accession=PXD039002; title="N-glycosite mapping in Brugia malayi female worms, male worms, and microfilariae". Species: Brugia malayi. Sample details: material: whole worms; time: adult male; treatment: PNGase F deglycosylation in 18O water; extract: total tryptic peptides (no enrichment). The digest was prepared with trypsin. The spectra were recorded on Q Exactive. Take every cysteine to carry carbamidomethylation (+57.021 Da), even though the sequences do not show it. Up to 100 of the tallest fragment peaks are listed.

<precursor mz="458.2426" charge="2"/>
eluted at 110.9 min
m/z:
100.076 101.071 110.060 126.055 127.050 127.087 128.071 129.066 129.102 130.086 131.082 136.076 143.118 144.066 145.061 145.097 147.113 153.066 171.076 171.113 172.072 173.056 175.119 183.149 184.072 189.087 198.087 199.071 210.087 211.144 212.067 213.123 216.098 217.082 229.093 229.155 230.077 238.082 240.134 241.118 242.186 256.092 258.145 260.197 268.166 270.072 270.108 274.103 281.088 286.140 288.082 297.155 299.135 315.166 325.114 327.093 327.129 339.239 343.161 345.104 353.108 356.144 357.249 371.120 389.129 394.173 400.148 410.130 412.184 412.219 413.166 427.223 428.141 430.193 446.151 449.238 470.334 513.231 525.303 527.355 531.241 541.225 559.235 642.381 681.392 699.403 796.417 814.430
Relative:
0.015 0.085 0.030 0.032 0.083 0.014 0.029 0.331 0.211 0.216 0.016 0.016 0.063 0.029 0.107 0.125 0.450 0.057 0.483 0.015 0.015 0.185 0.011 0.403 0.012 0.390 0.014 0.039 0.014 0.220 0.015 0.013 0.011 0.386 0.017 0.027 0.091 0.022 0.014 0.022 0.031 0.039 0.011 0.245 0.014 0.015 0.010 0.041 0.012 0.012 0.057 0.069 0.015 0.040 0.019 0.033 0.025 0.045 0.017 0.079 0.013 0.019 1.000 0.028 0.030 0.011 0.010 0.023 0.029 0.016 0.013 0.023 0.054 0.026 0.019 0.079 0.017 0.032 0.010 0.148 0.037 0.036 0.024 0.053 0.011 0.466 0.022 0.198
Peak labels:
  147.113 y1
  260.197 y2
  357.249 y3
  470.334 y4
  527.355 y5
  642.381 y6
  699.403 y7
  814.430 y8
  217.082 b2
  274.103 b3
  389.129 b4
  446.151 b5
  559.235 b6
  129.102 y1-H2O
  130.086 y1-NH3
  242.186 y2-H2O
  339.239 y3-H2O
  681.392 y7-H2O
  796.417 y8-H2O
  199.071 b2-H2O
  256.092 b3-H2O
  371.120 b4-H2O
  428.141 b5-H2O
  541.225 b6-H2O
  189.087 a2
  531.241 a6
  449.238 parent-H2O++
  143.118 internal GI-CO
  145.061 internal DG-CO
  171.113 internal GI
  173.056 internal DG
  183.149 internal IP-CO
  211.144 internal IP
  230.077 internal GDG
  268.166 internal GIP
  286.140 internal DGI
  288.082 internal DGD
  343.161 internal GDGI
  345.104 internal DGDG
Peptide matches:
- TDGDGIPLK (confidence 0.99)
Chemical formula: C39H66N10O15
Calculated monoisotopic mass: 914.4709 Da
Explained intensity: 73%
Bond coverage: 8 of 8
Precursor neutral mass: 914.471 Da
Residues whose order the peaks leave open: none